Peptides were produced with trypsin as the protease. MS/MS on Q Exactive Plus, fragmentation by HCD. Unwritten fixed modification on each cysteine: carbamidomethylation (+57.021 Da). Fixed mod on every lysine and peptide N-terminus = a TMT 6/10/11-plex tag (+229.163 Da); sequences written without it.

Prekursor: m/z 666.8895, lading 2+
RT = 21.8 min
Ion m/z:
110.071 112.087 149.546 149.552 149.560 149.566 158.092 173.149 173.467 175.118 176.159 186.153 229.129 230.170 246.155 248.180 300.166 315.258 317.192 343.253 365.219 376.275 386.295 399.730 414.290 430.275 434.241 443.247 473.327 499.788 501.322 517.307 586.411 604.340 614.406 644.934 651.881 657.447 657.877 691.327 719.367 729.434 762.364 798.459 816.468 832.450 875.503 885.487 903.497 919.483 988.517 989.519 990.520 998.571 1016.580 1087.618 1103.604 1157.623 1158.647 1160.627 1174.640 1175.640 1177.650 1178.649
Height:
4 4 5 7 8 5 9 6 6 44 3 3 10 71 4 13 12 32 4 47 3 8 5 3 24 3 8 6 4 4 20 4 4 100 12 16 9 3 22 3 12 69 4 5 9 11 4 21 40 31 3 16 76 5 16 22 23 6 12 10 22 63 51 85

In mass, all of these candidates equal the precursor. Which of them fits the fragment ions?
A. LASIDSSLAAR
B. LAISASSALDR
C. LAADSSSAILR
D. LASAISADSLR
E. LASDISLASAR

Answer: A
A count of matched b and y ions gives 20 for A, 8 for B, 6 for C, 8 for D and 14 for E.

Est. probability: 99%
Assignments: 112.09 immonium R-NH3 | 158.09 y1-NH3 | 175.12 y1 | 229.13 y2-NH3 | 230.17 tag ion | 246.16 y2 | 300.17 y3-NH3 | 315.26 a1 | 317.19 y3 | 343.25 b1 | 386.30 a2 | 414.29 b2 | 430.28 y4 | 473.33 a3 | 501.32 b3 | 517.31 y5 | 586.41 a4 | 604.34 y6 | 614.41 b4 | 657.88 p-H2O++ | 719.37 y7 | 729.43 b5 | 798.46 b6-H2O | 816.47 b6 | 832.45 y8 | 875.50 a7 | 885.49 b7-H2O | 903.50 b7 | 919.48 y9 | 990.52 y10 | 998.57 b8-H2O | 1016.58 b8 | 1087.62 b9 | 1158.65 b10